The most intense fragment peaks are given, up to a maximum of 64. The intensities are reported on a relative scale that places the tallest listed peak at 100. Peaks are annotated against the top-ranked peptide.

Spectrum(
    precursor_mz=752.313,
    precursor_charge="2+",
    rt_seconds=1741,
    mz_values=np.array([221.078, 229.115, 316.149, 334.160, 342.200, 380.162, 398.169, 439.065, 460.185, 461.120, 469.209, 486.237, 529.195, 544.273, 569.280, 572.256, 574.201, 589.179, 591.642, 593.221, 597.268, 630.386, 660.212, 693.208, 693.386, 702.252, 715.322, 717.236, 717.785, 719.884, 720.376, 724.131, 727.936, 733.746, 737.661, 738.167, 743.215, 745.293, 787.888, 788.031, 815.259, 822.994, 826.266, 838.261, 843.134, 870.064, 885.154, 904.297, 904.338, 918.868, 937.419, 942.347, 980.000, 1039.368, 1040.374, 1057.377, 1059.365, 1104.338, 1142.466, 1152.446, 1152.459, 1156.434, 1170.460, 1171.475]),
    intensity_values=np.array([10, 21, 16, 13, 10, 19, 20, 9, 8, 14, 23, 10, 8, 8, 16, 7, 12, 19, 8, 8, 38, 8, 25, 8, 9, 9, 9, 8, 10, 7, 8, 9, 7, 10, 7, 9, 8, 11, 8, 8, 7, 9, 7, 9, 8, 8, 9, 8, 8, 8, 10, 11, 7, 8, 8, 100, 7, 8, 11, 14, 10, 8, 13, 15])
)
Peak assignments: 1057.377 = b9, 597.268 = b5, 469.209 = b4, 398.169 = b3, 380.162 = b3-H2O, 316.149 = y3-H2O, 1152.446 = b10-H2O, 334.160 = y3, 1170.460 = b10, 942.347 = b8, 1142.466 = a10, 221.078 = y2, 342.200 = int(DIL), 1040.374 = b9-H2O M+1, 1039.368 = b9-H2O
Ranking:
  FSYAQDDDDILDS (confidence 0.99)
Theoretical neutral mass: 1502.6049 Da
Cleavages seen: 7 of 12
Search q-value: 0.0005
From protein: Serine/threonine-protein kinase Sgk2 (Sgk2, Q9QZS5)
Organism: Mus musculus
Order taken from the database: F1-Y3, D12-S13

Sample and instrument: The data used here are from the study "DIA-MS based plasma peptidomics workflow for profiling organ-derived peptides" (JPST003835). organism=Mus musculus. Conditions of this sample: material: kidney; extract: endogenous peptide extract. No digest: the peptides were measured without adding a protease. Instrument: timsTOF HT.